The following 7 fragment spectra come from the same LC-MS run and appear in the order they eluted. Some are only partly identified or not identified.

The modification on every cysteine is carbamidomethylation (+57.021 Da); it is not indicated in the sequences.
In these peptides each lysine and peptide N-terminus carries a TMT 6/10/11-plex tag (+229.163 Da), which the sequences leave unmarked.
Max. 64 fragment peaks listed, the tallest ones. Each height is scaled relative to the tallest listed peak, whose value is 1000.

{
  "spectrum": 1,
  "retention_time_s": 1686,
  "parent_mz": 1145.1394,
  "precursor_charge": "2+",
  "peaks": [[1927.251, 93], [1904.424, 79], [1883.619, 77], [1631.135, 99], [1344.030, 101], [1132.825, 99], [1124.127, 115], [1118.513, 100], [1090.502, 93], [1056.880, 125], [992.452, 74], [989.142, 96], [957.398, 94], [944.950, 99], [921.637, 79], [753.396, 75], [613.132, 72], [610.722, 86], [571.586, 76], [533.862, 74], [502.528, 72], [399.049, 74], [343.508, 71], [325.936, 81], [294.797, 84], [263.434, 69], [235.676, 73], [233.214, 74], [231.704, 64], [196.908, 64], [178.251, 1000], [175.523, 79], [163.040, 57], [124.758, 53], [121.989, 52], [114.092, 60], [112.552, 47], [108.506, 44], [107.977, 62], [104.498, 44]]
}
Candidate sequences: unidentified

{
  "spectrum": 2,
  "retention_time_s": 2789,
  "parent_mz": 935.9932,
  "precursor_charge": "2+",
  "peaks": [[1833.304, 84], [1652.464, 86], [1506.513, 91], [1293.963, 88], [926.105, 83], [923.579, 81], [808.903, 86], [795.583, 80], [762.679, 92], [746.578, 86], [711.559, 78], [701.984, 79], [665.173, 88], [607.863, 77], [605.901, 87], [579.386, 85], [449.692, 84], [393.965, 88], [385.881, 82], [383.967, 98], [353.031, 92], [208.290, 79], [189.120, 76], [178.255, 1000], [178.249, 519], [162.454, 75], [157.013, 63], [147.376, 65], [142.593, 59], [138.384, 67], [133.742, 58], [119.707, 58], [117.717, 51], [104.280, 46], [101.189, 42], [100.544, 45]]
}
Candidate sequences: not identified

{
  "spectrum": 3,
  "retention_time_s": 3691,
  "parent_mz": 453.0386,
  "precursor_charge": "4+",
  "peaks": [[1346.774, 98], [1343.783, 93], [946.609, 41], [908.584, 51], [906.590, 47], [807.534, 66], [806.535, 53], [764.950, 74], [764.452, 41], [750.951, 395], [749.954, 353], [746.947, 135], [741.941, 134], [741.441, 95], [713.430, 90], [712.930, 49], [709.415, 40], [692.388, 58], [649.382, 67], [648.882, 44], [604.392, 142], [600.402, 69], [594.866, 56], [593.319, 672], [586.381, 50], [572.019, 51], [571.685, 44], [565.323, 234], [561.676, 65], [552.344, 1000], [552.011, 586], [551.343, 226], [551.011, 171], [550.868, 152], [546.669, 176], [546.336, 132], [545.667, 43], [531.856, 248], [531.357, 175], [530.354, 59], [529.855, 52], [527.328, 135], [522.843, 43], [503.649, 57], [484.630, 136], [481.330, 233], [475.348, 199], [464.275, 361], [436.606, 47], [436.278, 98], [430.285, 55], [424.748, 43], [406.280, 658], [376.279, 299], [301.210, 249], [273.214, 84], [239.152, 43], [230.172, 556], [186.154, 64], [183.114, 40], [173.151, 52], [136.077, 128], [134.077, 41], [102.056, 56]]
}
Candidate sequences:
#1 AYEVRKEVK (98%)
Calculated monoisotopic mass: 1808.1129 Da
Precursor mass error: +6.9 ppm
Annotation:
m/z 593.319: b3+
m/z 406.280: y6+++
m/z 230.172: intact tag
m/z 464.275: b2+
m/z 376.279: y1+
m/z 301.210: b1+
m/z 565.323: a3+
m/z 481.330: y4++
m/z 475.348: y2+
m/z 550.868: y5-NH3++
m/z 604.392: y3+
m/z 136.077: immonium Y
m/z 436.278: a2+
m/z 273.214: a1+
m/z 600.402: y6-NH3++
m/z 692.388: b4+
m/z 503.649: y8+++
m/z 102.056: immonium E
m/z 594.866: b6-NH3++
m/z 586.381: y3-H2O+
m/z 424.748: b5++

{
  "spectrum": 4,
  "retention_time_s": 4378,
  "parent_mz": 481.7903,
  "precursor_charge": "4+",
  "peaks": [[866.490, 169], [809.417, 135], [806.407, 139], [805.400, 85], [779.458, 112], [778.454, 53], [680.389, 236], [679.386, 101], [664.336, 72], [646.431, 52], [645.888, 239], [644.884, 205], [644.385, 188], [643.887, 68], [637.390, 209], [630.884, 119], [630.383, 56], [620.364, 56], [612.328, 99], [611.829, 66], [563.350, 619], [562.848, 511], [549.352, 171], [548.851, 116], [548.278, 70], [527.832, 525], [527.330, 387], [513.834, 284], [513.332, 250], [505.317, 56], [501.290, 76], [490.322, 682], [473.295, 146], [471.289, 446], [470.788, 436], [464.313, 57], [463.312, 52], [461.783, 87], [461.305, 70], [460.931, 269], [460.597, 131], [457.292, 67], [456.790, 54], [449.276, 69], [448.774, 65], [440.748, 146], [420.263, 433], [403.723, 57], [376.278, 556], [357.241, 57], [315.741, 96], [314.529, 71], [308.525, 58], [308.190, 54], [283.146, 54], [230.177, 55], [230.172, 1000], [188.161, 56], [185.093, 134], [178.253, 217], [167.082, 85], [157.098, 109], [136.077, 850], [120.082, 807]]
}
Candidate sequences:
#1 HKDTLAYFNK (99%)
Calculated monoisotopic mass: 1923.1187 Da
Precursor mass error: +7.0 ppm
Annotation:
m/z 230.172: intact tag
m/z 136.077: immonium Y
m/z 120.082: immonium F
m/z 490.322: y2+
m/z 563.350: b6++ isotope
m/z 376.278: y1+
m/z 562.848: b6++
m/z 471.289: b4++ isotope
m/z 470.788: b4++
m/z 420.263: b3++
m/z 527.330: b5++
m/z 637.390: y3+
m/z 644.884: b7++ isotope
m/z 644.385: b7++
m/z 473.295: y2-NH3+
m/z 779.458: y9++
m/z 461.783: b4-H2O++
m/z 620.364: y3-NH3+

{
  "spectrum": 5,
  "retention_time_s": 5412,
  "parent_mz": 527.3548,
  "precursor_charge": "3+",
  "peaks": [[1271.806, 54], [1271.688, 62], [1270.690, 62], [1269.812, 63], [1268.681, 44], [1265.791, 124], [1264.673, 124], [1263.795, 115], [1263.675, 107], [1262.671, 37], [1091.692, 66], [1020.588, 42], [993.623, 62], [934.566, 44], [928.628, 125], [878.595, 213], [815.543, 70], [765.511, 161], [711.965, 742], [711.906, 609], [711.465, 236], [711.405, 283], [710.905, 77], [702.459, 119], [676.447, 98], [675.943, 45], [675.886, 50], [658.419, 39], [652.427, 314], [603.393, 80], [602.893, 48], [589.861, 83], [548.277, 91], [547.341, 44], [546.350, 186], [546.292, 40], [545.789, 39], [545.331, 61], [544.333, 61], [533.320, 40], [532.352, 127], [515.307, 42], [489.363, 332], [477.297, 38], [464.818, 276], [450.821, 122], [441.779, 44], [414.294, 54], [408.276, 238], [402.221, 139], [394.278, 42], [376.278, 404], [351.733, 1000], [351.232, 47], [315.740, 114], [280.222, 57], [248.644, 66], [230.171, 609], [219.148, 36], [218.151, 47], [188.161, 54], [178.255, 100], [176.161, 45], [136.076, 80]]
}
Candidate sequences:
#1 KDLLYLK (95%)
Calculated monoisotopic mass: 1579.0318 Da
Precursor mass error: +6.8 ppm
Annotation:
m/z 351.733: b2++
m/z 230.171: intact tag
m/z 376.278: y1+
m/z 489.363: y2+
m/z 652.427: y3+
m/z 464.818: b4++
m/z 408.276: b3++
m/z 878.595: y5+
m/z 546.350: b5++
m/z 765.511: y4+
m/z 928.628: b4+
m/z 702.459: b2+
m/z 136.076: immonium Y
m/z 815.543: b3+
m/z 1091.692: b5+
m/z 993.623: y6+
m/z 602.893: b6++

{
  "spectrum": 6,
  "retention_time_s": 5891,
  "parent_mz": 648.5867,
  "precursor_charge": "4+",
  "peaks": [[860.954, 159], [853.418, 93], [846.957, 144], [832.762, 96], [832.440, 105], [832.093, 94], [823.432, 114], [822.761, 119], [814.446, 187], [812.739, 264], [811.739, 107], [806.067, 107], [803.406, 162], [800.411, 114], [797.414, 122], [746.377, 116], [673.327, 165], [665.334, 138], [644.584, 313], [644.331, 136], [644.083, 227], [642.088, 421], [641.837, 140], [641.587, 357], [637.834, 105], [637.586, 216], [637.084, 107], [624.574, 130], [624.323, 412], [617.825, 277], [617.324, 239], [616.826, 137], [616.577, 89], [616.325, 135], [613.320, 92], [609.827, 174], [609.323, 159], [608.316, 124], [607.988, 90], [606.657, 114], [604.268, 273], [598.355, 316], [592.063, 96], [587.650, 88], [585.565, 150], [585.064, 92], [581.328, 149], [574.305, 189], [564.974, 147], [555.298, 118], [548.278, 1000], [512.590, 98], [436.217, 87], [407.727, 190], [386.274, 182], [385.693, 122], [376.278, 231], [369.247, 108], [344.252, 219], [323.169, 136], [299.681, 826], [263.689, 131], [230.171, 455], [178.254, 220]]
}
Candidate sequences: no peptide assigned

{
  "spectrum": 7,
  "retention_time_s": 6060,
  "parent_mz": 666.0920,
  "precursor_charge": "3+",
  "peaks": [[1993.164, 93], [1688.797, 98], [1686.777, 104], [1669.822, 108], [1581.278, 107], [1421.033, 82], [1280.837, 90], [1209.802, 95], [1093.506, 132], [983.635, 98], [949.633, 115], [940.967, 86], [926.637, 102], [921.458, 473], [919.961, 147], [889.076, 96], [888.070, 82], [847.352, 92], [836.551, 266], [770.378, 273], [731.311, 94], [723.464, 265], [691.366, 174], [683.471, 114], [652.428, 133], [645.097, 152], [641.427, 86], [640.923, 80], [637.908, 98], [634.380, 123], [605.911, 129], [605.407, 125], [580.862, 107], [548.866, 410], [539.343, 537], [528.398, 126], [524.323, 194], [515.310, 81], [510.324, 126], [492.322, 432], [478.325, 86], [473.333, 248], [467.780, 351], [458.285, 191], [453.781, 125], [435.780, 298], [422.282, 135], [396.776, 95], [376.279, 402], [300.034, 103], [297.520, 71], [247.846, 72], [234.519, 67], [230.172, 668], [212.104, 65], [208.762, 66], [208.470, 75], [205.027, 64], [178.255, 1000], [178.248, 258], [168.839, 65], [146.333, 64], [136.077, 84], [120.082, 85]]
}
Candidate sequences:
#1 KAM[Oxidation]EIILAIYK (95%)
Calculated monoisotopic mass: 1995.2411 Da
Precursor mass error: +6.5 ppm
Annotation:
m/z 230.172: intact tag
m/z 539.343: y2+
m/z 376.279: y1+
m/z 467.780: b4++
m/z 836.551: y5+
m/z 723.464: y4+
m/z 524.323: b5++
m/z 652.428: y3+
m/z 949.633: y6+
m/z 580.862: b6++
m/z 983.635: b5-CH4SO+
m/z 1209.802: b7-CH4SO+
m/z 1280.837: b8-CH4SO+
m/z 136.077: immonium Y
m/z 515.310: b5-H2O++

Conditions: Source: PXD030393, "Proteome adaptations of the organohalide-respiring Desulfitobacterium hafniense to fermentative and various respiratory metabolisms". This sample is of Desulfitobacterium hafniense DCB-2 origin. Recorded for this sample: strain: DCB-2; material: cells; extract: OFF-Gel peptide fraction; fraction: 11. The digesting enzyme was trypsin. MS/MS on Orbitrap Fusion Lumos, fragmentation by HCD.